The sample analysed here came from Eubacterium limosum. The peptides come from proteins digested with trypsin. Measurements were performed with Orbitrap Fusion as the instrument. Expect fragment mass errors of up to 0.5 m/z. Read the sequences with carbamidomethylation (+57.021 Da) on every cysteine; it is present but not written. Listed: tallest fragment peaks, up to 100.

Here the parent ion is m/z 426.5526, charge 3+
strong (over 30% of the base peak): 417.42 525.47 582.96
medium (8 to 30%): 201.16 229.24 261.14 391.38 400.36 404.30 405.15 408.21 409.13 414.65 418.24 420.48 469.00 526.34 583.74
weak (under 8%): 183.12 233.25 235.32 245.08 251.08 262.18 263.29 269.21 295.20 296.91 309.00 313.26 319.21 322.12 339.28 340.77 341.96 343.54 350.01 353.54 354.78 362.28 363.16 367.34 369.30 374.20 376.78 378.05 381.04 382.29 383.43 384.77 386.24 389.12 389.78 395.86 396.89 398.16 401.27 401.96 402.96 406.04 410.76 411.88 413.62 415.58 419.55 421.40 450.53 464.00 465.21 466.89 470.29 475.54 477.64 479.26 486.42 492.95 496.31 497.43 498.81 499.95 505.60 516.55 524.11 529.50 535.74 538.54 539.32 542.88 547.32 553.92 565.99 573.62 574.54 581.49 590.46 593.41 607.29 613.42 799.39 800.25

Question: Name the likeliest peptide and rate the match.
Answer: LDIHWSGFFR
Confidence in the match: 0.99

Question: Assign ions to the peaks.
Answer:
a2 201.16
b2 229.24
y2 322.12
y6-H2O^2+ 391.38
y6^2+ 400.36
b7^2+ 405.15
y7^2+ 469.00
b4 479.26
y8^2+ 525.47
y9^2+ 582.96
y5 613.42
y6 799.39
y6 isotope 800.25